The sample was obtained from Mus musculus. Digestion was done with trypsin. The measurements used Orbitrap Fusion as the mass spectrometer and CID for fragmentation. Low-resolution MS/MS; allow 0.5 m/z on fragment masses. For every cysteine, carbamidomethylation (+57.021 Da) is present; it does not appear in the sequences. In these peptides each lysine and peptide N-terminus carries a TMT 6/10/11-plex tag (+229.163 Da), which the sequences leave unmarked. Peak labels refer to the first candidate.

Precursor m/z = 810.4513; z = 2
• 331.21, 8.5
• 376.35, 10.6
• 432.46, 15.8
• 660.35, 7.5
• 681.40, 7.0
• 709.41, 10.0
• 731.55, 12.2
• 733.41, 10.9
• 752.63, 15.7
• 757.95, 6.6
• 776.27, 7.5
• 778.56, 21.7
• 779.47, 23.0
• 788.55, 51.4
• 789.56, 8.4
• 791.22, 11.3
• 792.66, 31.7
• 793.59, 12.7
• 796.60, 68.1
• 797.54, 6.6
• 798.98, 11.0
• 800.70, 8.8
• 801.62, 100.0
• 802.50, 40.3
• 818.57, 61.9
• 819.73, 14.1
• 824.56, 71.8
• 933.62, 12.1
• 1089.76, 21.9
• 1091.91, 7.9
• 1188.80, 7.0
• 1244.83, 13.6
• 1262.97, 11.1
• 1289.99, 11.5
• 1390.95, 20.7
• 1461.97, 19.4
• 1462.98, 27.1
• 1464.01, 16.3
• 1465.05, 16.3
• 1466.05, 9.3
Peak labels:
376.35	y1+
796.60	y5+
933.62	y6+
1089.76	y8+
1188.80	y9+
1289.99	y10+
432.46	b2+
824.56	b6+
1244.83	b10+
778.56	y5-H2O+
801.62	precursor-H2O++
797.54	y5+ 13C
Hits:
1) TTVGVDGSLYK and a sodium ion in place of a proton (+21.982 Da), position not fixed by the fragments, probability 0.90
From protein: Hexokinase-1 (Hk1, P17710)
Location: 464-474
Protein's organism: Mus musculus
Neutral mass: 1618.888 Da